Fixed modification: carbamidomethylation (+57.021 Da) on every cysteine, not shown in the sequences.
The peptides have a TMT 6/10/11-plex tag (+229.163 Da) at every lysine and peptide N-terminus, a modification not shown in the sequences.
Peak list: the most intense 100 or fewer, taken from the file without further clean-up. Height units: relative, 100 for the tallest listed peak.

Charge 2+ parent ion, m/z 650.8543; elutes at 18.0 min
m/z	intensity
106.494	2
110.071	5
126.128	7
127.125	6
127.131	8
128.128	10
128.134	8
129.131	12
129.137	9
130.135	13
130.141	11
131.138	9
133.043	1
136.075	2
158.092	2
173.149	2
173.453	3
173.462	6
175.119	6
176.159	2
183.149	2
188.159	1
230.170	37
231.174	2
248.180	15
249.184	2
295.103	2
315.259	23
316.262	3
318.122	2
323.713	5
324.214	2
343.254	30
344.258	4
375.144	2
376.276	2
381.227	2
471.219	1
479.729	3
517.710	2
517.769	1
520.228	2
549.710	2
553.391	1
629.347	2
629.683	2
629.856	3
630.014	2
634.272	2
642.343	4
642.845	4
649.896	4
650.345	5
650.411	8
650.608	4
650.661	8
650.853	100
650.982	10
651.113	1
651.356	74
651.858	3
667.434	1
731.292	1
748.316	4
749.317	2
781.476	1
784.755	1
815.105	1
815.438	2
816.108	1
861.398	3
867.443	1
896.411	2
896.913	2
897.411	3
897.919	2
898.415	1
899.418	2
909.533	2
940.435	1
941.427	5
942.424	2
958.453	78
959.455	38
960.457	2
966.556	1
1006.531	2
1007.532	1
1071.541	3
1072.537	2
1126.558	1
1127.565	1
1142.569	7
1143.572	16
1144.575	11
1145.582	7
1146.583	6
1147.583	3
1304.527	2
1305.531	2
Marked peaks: 126.128: reporter; 127.125: reporter; 127.131: reporter; 128.128: reporter; 128.134: reporter; 129.131: reporter; 129.137: reporter; 130.135: reporter; 130.141: reporter; 131.138: reporter; 133.043: imm. C(cam); 158.092: y1-NH3; 175.119: y1; 230.170: whole tag; 231.174: whole tag 13C; 315.259: a1; 316.262: a1 13C; 318.122: y2-NH3; 343.254: b1; 344.258: b1 13C; 375.144: y3-NH3; 471.219: y9-NH3++; 479.729: y9++; 520.228: y5; 553.391: b3; 634.272: y6; 642.343: precursor-NH3++; 642.845: precursor-NH3++ 13C; 650.853: precursor++; 651.356: precursor++ 13C; 651.858: precursor++ 13C2; 667.434: b4; 731.292: y7-NH3; 748.316: y7; 749.317: y7 13C; 781.476: b5; 861.398: y8; 909.533: b7; 941.427: y9-NH3; 942.424: y9-NH3 13C; 958.453: y9; 959.455: y9 13C; 960.457: y9 13C2; 966.556: b8
Match: IPLNNGAGCR
Confidence: 0.99
Mods: only the fixed ones
Calculated mass: 1299.6920 Da
Explained intensity: 73%
Cleavages seen: 8 of 9
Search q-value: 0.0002

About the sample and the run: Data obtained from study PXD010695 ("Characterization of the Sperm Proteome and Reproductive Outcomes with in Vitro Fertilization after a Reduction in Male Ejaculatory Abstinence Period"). This one is from Homo sapiens. Protein digestion was performed with trypsin. Precursors were fragmented using HCD; instrument: Orbitrap Fusion.